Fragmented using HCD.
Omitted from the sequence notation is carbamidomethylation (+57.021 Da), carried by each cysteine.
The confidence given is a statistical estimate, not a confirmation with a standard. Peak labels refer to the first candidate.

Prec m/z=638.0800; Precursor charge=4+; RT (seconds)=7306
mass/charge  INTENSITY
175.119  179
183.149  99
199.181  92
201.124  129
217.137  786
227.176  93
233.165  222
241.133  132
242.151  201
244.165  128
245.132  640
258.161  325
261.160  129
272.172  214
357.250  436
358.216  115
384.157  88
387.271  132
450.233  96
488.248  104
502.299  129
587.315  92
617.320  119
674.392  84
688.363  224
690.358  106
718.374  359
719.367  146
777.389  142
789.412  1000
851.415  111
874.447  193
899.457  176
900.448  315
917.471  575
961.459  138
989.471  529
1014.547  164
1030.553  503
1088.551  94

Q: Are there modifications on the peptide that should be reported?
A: Negative.

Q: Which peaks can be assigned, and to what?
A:
175.119  y1 +R
387.271  y3 +VL
502.299  y4 +D
617.320  y5 +D
718.374  y6 +T
789.412  y7 +A
917.471  y8 +Q
1030.553  y9 +L
1088.551  y18^2
245.132  b2 +ML
899.457  y8-18
900.448  y8-17
450.233  y8-18^2
217.137  a2
199.181  internal LL-28
227.176  internal LL
242.151  internal LQ
358.216  internal MLL

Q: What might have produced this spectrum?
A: {"MLENSQMRERMLLQATDDVLR": "fairly high"}

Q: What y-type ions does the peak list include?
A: y1, y3, y4, y5, y6, y7, y8, y9 and y18.